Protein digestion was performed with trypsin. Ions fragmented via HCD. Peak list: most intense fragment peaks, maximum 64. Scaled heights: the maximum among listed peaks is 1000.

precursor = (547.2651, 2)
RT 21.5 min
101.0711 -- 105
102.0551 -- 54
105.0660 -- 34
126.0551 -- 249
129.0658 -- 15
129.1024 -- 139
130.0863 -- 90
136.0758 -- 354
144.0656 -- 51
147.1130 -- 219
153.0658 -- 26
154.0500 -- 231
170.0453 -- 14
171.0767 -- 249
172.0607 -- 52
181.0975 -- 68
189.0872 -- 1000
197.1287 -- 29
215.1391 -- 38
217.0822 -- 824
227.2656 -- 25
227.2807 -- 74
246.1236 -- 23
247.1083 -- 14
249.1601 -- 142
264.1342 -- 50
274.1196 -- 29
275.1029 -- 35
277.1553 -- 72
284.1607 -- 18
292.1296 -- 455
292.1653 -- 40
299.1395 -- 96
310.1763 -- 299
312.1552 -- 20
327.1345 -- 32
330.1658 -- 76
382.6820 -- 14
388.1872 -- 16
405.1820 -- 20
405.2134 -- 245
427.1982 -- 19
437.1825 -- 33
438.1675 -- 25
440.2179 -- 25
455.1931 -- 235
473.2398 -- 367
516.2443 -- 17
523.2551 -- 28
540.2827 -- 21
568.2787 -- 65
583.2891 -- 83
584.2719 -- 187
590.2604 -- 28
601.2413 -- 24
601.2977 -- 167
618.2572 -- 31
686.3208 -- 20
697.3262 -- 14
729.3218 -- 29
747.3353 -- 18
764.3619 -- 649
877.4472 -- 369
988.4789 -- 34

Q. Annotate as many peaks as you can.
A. y1 = 147.1130, y2 = 310.1763, y3 = 473.2398, y4 = 601.2977, y5 = 764.3619, y5++ = 382.6820, y6 = 877.4472, b2 = 217.0822, b3 = 330.1658, y1-H2O = 129.1024, y1-NH3 = 130.0863, y2-H2O = 292.1653, y4-H2O = 583.2891, y4-NH3 = 584.2719, y5-NH3 = 747.3353, y7-H2O = 988.4789, b3-H2O = 312.1552, a2 = 189.0872, internal IY-CO = 249.1601, internal YQ-CO = 264.1342, internal IY = 277.1553, internal YQ = 292.1296, internal YY-CO = 299.1395, internal YY = 327.1345, internal IYQ = 405.2134, internal YQY = 455.1931, internal IYQY = 568.2787, internal YQYY = 618.2572, imm Q = 101.0711, imm E = 102.0551, imm Y = 136.0758

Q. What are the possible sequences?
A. SEIYQYYK
Probability: 99%

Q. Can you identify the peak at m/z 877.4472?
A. That peak, m/z 877.4472, is y6: the last 6 residues (IYQYYK), charge 1+.

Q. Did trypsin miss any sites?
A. No.